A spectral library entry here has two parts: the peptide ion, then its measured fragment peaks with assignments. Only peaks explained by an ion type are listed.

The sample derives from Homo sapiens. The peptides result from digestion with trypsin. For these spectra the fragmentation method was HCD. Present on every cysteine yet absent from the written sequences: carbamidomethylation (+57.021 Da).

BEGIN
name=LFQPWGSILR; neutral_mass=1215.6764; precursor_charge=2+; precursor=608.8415
84.045 (187) <imm(Q-NH3)>,
86.097 (1000) <imm(L/I)>,
101.072 (264) <imm(Q)>,
120.081 (383) <imm(F)>,
159.092 (33) <imm(W)>,
175.119 (107) <y1>,
199.180 (94) <IL-CO internal>,
201.124 (34) <SI internal>,
227.176 (50) <IL internal>,
233.168 (89) <a2>,
261.160 (79) <b2>,
276.134 (41) <FQ internal>,
545.344 (71) <y5>,
731.417 (51) <y6>,
828.473 (378) <y7>,
939.507 (31) <y8-NH3>,
956.535 (35) <y8>
END
Posterior probability: 0.90